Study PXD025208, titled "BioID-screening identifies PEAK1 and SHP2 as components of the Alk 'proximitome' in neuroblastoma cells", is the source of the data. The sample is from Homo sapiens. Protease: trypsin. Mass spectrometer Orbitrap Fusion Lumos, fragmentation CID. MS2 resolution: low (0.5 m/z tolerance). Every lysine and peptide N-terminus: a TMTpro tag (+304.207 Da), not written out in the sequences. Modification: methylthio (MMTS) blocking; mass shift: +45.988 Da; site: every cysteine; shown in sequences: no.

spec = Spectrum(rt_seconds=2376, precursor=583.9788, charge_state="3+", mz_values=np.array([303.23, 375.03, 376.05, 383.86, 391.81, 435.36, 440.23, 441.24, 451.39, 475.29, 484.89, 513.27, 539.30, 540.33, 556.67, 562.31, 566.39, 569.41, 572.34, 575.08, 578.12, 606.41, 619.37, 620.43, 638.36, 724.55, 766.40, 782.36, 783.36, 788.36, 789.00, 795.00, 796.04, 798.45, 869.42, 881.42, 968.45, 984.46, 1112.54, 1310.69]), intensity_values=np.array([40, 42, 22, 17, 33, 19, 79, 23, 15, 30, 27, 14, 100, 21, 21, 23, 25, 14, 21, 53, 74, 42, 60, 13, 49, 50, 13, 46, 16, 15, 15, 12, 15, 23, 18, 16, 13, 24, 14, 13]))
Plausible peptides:
  AVSGYSDQVVHQR (0.99)
PTMs: only the fixed ones
Molecular formula: C69[13C]7H121N21[15N]2O24
Monoisotopic mass: 1748.9130 Da
Explained intensity: 77%
Cleavages seen: 11 of 12
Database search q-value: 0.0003
From protein: Chromatin-remodeling ATPase INO80 (INO80, Q9ULG1)
Residues: 979-991
Species: Homo sapiens
Precursor neutral mass: 1748.915 Da
Fragment matches:
m/z 303.23: y2+
m/z 383.86: y6++
m/z 391.81: b5++
m/z 435.36: b6++
m/z 440.23: y3+
m/z 475.29: b2+
m/z 484.89: y8++
m/z 539.30: y4+
m/z 540.33: y4+ iso1
m/z 556.67: b8++
m/z 562.31: b3+
m/z 566.39: y9++
m/z 578.12: precursor-H2O+++
m/z 606.41: b9++
m/z 619.37: b4+
m/z 620.43: b4+ iso1
m/z 638.36: y5+
m/z 724.55: b11++
m/z 766.40: y6+
m/z 782.36: b5+
m/z 783.36: b5+ iso1
m/z 788.36: b12++
m/z 869.42: b6+
m/z 881.42: y7+
m/z 968.45: y8+
m/z 984.46: b7+
m/z 1112.54: b8+
m/z 1310.69: b10+